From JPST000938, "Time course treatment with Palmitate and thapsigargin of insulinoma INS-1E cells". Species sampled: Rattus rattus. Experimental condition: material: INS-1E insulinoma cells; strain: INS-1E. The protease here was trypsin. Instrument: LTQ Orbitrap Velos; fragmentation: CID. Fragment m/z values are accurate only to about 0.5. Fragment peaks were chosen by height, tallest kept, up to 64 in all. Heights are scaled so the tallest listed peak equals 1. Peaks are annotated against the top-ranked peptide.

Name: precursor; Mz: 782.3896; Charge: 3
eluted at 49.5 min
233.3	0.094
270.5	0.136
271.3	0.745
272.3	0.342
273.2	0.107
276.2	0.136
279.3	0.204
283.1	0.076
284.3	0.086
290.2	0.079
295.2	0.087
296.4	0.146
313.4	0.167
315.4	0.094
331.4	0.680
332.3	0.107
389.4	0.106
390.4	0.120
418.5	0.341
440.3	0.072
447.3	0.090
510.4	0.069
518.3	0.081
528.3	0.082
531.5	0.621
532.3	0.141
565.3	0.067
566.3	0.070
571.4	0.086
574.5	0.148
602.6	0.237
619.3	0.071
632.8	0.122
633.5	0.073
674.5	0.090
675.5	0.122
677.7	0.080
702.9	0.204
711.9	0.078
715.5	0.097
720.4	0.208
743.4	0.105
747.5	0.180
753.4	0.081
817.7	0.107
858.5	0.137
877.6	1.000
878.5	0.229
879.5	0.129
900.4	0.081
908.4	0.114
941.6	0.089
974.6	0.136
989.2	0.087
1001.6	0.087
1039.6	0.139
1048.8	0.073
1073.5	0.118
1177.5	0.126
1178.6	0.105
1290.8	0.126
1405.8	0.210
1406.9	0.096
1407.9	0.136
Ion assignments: 331.4 = y2 +RR, 908.4 = y15 2+, 418.5 = b1 +[+304.2054]-L, 531.5 = b2 +L, 602.6 = b3 +A, 877.6 = b5 +C[+57.0215]D, 1048.8 = b7 +GN, 1290.8 = b9 +EI, 1405.8 = b10 +D, 313.4 = y2-H2O, 674.5 = y5-H2O, 675.5 = y5-NH3, 941.6 = b14-H2O 2+, 390.4 = a1, 574.5 = a3, 528.3 = y8 2+ or y4-NH3, 532.3 = b2 13C, 878.5 = b5 13C, 1406.9 = b10 13C
Putative IDs:
1. [+304.2054]-LLAC[+57.0215]DGNEIDTM[+15.9949]FVDRR (98%)
Mods: an iTRAQ 8-plex tag on the N-terminus, carbamidomethylation on C4 and oxidation on M12; Calculated monoisotopic mass: 2344.1458 Da; Explained intensity: 45%; Bonds covered: 8 of 16; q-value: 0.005; Measured neutral mass: 2344.147 Da